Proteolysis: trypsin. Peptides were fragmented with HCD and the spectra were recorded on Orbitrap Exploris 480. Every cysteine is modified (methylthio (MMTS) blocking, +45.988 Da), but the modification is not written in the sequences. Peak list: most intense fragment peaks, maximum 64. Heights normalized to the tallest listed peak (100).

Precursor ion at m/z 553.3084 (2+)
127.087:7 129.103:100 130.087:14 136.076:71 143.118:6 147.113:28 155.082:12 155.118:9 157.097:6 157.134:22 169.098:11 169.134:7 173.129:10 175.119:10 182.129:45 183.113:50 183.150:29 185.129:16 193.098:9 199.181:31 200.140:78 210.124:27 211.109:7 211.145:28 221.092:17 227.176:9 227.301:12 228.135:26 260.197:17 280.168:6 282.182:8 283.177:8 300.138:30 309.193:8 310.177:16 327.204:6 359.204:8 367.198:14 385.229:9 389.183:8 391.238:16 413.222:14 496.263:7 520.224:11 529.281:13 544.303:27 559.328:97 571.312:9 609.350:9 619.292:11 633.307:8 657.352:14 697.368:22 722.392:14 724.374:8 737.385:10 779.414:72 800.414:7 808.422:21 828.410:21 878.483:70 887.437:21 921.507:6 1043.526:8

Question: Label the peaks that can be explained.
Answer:
mz,ion
129.103,y1-H2O
130.087,y1-NH3
136.076,immonium Y
147.113,y1
157.097,internal-VG
169.098,internal-PA
193.098,internal-GY-CO
200.140,a2
210.124,b2-H2O
211.109,b2-NH3
221.092,internal-GY
228.135,b2
260.197,y2
280.168,y5²⁺
300.138,internal-PAM
309.193,b3-H2O
310.177,b3-NH3
327.204,b3
367.198,b4-NH3
389.183,internal-GYPA
391.238,y3
413.222,internal-PAMI
529.281,b5-H2O
544.303,prec-H2O²⁺
559.328,y5
697.368,b7-H2O
722.392,y6
779.414,y7
828.410,b8-H2O
878.483,y8

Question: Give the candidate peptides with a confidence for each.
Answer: QVVGYPAMIK
Confidence: secure

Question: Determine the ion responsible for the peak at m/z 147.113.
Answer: It is y1 at m/z 147.113: the last residue (K), charge 1+.

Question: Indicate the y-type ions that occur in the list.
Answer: y1, y2, y3, y5, y6, y7 and y8.

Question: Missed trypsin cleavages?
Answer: No site was missed.

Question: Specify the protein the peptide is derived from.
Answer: Acetyl-CoA carboxylase 1 (ACC1, Q38970), residues 216 to 225; number of other genes with the same peptide: 8.